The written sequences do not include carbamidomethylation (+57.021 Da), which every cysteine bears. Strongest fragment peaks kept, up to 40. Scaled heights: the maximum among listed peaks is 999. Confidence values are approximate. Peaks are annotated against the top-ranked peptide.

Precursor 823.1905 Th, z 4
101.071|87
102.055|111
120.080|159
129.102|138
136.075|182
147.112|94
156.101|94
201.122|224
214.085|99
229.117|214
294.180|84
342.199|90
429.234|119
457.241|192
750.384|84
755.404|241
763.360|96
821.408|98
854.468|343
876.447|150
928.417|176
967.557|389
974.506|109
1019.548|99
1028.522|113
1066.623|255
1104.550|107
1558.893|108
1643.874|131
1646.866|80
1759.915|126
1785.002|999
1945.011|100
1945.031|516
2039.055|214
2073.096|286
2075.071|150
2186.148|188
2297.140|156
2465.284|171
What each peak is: 101.071 -> immonium Q; 102.055 -> immonium E; 136.075 -> immonium Y; 342.199 -> internal-LVE; 763.360 -> b6+; 876.447 -> b7+; 1028.522 -> y18-NH3++; 1104.550 -> b9+; 1558.893 -> y14+; 1785.002 -> y16+; 1945.031 -> y17+; 2073.096 -> y18+; 2186.148 -> y19+
Best hit: LM[Oxidation]EPIYLVEIQCPEQVVGGIYGVLNRKR
Confidence: 90%
PTMs: oxidation on M2; Formula: C147H241N39O42S2; Monoisotopic mass: 3288.7363 Da; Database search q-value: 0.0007; Order not fixed by the main ion series: L1-Y6, V8-E9, P13-E14, Q15-R28

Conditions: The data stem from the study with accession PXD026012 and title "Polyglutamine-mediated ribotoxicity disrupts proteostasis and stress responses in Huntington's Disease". Organisms in this study: Homo sapiens and Mus musculus. The study asks how polyglutamine-expanded huntingtin disrupts translation, leading to ribosome pausing, collisions and eIF5A depletion in Huntington's disease models. Proteomics was done on isolated polysomes, including RNase-digested polysomes, and on detergent-resistant aggregate fractions from HD mouse brain and cultured cells. Recorded for this sample: method: HCD, Orbitrap MS/MS peak list (MaxQuant). For digestion, trypsin was used. Fragments with a clear isotope pattern were recalculated as singly charged ions.